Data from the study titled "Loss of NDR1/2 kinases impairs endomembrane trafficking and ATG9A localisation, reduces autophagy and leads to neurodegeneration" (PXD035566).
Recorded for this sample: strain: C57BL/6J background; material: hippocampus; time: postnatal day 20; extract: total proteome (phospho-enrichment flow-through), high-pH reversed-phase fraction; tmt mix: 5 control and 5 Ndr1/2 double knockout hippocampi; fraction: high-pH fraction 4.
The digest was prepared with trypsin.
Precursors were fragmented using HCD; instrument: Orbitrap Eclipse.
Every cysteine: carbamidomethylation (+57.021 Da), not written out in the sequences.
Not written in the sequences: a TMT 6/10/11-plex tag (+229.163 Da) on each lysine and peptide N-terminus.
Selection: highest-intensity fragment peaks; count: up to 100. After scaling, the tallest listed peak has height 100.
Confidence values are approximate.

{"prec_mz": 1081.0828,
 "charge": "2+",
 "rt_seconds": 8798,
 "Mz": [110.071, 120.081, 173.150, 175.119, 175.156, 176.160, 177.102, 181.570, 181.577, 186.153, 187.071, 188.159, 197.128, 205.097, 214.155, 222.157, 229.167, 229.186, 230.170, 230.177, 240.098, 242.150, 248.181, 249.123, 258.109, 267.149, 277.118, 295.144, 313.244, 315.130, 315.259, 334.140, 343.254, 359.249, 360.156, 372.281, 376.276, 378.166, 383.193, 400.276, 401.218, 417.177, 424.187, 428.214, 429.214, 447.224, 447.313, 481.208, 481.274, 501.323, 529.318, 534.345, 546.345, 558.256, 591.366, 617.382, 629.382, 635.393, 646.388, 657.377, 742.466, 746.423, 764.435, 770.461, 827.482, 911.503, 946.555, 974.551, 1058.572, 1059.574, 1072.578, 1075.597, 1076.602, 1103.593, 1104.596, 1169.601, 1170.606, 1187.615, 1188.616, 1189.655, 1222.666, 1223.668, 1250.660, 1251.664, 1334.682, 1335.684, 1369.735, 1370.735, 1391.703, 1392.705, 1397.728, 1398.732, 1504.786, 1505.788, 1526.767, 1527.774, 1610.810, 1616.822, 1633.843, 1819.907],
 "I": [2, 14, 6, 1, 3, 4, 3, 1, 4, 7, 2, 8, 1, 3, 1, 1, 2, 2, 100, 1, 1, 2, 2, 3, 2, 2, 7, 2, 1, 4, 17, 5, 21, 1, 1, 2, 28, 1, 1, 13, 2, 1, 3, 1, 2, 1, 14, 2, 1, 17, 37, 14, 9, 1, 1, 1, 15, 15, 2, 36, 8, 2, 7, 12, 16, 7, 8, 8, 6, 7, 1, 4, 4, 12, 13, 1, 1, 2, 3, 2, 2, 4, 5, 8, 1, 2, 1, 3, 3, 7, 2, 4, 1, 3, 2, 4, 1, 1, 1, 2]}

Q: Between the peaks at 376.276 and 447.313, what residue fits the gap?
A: The residue mass of alanine (A) is 71.037, which matches the gap of 71.037.

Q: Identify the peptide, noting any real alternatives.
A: LGEQLGFEFFETSAK - 99%

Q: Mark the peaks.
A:
376.276  y1
447.313  y2
534.345  y3
635.393  y4
764.435  y5
911.503  y6
1058.572  y7
1187.615  y8
1334.682  y9
1391.703  y10
1504.786  y11
343.254  b1
400.276  b2
529.318  b3
657.377  b4
770.461  b5
827.482  b6
974.551  b7
1103.593  b8
1250.660  b9
1397.728  b10
1526.767  b11
359.249  y1-NH3
617.382  y4-H2O
746.423  y5-H2O
1169.601  y8-H2O
315.259  a1
372.281  a2
501.323  a3
629.382  a4
742.466  a5
946.555  a7
1075.597  a8
1222.666  a9
1369.735  a10
1072.578  parent-NH3++
177.102  internal-GF-CO
187.071  internal-GE
205.097  internal-GF
214.155  internal-QL-CO
240.098  internal-EQ-H2O
242.150  internal-QL
249.123  internal-FE-CO
258.109  internal-EQ
267.149  internal-FF-CO
277.118  internal-FE
295.144  internal-FF
315.130  internal-GEQ
334.140  internal-GFE
360.156  internal-FET-H2O
378.166  internal-FET
424.187  internal-FEF
428.214  internal-GEQL
447.224  internal-LGFE
481.208  internal-GFEF
120.081  imm(F)
230.170  cleaved tag
1059.574  y7 M+1
1076.602  a8 M+1
1104.596  b8 M+1
1170.606  y8-H2O M+1
1188.616  y8 M+1
1251.664  b9 M+1

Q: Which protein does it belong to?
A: Ras-related protein Rab-3C (Rab3c, P62823), residues 161 to 175.

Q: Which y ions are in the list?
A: y1, y2, y3, y4, y5, y6, y7, y8, y9, y10 and y11.

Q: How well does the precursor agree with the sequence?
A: Calculated m/z 1081.0827 implies an error of +0.1 ppm.

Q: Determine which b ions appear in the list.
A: b1, b2, b3, b4, b5, b6, b7, b8, b9, b10 and b11.